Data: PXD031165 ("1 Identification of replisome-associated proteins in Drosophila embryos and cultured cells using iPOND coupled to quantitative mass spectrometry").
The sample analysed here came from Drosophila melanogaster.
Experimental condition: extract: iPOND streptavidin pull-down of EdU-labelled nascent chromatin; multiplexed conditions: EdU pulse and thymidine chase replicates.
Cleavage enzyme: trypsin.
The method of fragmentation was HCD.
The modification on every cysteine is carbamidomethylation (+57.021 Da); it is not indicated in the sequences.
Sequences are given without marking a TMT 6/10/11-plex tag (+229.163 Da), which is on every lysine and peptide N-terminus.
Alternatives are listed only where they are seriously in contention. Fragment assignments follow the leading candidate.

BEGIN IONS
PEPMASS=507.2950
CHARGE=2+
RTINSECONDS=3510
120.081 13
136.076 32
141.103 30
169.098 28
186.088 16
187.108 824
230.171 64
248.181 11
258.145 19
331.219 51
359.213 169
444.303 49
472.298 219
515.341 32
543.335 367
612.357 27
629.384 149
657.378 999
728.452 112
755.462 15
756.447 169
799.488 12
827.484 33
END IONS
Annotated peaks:
187.108	y2 +PA
258.145	y3 +A
359.213	b1 +E
472.298	b2 +L
543.335	b3 +A
657.378	b4 +N
756.447	b5 +V
827.484	b6 +A
169.098	y2-H2O
331.219	a1
444.303	a2
515.341	a3
629.384	a4
728.452	a5
799.488	a6
186.088	AN internal
230.171	tag ion
What it could be:
  ELANVAPA	confident
Calculated mass: 1012.5756 Da
Mass error: -0.2 ppm
Share of listed intensity explained: 96%
Cleavages seen: 6 of 7
Source protein: FI07923p (Karybeta3, Q9VN44)
Residues: 1098-1105
Measured neutral mass: 1012.575 Da
Residues the ladder does not order: P7-A8